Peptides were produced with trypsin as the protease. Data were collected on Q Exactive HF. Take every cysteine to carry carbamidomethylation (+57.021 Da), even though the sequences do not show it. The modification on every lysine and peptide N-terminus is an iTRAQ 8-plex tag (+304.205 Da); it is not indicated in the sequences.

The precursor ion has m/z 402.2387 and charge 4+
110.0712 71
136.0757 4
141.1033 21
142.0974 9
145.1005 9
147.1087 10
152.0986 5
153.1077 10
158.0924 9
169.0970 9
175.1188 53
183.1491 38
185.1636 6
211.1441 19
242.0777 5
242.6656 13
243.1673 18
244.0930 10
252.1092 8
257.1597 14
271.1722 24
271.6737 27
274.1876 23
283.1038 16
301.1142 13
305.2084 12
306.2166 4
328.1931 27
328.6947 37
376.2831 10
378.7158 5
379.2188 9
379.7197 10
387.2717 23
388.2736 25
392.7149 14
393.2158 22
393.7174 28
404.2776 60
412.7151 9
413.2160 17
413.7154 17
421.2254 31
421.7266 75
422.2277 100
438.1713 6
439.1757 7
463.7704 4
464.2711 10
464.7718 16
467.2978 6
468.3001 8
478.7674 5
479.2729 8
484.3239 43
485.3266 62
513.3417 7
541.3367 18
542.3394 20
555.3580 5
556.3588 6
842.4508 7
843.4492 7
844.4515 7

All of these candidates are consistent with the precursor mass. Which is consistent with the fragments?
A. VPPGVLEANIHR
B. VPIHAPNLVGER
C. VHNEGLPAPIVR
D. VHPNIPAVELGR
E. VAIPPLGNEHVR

C: VHNEGLPAPIVR.

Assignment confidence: 99%
Peak assignments: 110.0712 is H immonium; 158.0924 is y1-NH3; 175.1188 is y1; 242.6656 is y4(2+); 257.1597 is y2-NH3; 271.1722 is b2(2+); 274.1876 is y2; 283.1038 is internal NEG-H2O; 301.1142 is internal NEG; 328.1931 is b3(2+); 376.2831 is a1; 387.2717 is y3; 392.7149 is b4(2+); 404.2776 is b1; 412.7151 is b5-NH3(2+); 421.2254 is b5(2+); 438.1713 is internal HNEG; 467.2978 is y4-NH3; 484.3239 is y4; 513.3417 is a2; 541.3367 is b2; 555.3580 is y5